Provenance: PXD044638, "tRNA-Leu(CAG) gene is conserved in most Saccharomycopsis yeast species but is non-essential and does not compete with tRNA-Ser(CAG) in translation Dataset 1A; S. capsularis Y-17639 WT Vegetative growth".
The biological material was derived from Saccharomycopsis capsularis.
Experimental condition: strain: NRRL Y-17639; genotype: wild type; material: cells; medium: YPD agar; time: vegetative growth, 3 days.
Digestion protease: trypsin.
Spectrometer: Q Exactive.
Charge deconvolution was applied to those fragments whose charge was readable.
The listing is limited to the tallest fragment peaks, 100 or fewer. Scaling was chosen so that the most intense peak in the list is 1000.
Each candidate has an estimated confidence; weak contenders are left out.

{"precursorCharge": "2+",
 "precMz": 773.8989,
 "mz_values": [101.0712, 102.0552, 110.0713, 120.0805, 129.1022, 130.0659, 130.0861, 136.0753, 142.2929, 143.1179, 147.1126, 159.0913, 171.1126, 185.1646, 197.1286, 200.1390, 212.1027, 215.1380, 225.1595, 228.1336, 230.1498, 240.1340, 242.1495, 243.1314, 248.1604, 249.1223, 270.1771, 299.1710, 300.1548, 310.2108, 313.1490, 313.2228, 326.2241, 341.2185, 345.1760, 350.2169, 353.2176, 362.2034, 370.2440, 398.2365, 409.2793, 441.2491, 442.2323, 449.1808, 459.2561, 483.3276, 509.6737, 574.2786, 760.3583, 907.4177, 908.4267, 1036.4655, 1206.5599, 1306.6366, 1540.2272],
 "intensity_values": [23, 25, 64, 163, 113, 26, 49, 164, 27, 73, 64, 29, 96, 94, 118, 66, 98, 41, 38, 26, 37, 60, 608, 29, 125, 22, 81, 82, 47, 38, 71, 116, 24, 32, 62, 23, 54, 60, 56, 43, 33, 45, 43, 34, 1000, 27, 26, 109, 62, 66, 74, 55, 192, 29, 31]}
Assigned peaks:
147.1126 → y1
248.1604 → y2
362.2034 → y3
459.2561 → y4
574.2786 → y5
760.3583 → y6
907.4177 → y7
1036.4655 → y8
1206.5599 → y10
242.1495 → b3
341.2185 → b4
398.2365 → b5
129.1022 → y1-H2O
130.0861 → y1-NH3
230.1498 → y2-H2O
345.1760 → y3-NH3
441.2491 → y4-H2O
442.2323 → y4-NH3
101.0712 → a2
313.2228 → a4
370.2440 → a5
143.1179 → GL-CO internal
171.1126 → GL internal
212.1027 → PN internal
215.1380 → LE-CO internal
243.1314 → LE internal
300.1548 → GLE internal
313.1490 → PNT internal
449.1808 → FWD internal
102.0552 → immonium E
120.0805 → immonium F
159.0913 → immonium W
908.4267 → y7 isotope
Shortlist:
#1 AGLVGLEFWDPNTK (confidence 0.99)
Modified residues: none
Formula: C72H107N17O21
Theoretical neutral mass: 1545.7827 Da
Bond coverage: 11 of 13
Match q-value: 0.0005
Measured neutral mass: 1545.783 Da
Order not shown by the fragments: A1-L3